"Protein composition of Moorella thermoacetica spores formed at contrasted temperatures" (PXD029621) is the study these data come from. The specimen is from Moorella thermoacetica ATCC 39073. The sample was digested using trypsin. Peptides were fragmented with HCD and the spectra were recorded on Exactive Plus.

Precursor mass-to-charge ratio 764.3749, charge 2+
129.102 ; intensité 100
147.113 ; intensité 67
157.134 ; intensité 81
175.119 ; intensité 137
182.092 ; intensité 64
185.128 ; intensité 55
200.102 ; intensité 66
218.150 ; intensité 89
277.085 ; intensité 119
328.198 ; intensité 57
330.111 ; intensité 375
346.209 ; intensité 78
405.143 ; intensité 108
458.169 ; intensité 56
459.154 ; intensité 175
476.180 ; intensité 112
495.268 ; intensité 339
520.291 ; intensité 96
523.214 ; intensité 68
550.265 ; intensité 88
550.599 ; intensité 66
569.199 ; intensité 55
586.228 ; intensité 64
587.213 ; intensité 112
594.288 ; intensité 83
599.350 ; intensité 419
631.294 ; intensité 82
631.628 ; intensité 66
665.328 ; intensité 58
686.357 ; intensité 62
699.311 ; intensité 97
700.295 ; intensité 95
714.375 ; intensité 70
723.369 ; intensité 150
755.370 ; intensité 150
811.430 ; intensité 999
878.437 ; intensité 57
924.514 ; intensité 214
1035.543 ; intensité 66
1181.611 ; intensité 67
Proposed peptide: QAM(+15.99)EQLPDGPVQAK, confident, 99%
Modified residues: oxidation on M3
Calculated mass: 1526.7399 Da
Precursor error: -3.0 ppm
Backbone bonds with an ion: 10 of 13
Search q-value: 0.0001
Neutral mass: 1526.735 Da
Annotation: 811.430 -> y8; 599.350 -> y6; 330.111 -> b3-NH3; 924.514 -> y9; 459.154 -> b4-NH3; 755.370 -> parent-H2O++; 277.085 -> int(M(+15.99)E); 476.180 -> b4; 587.213 -> b5-NH3; 405.143 -> int(M(+15.99)EQ); 129.102 -> y1-H2O; 699.311 -> b6-H2O; 700.295 -> b6-NH3; 218.150 -> y2; 594.288 -> int(PDGPVQ); 346.209 -> y3; 714.375 -> y7; 147.113 -> y1; 1181.611 -> y11; 200.102 -> b2; 1035.543 -> y10-NH3; 182.092 -> b2-H2O; 586.228 -> b5-H2O; 328.198 -> y3-H2O; 458.169 -> b4-H2O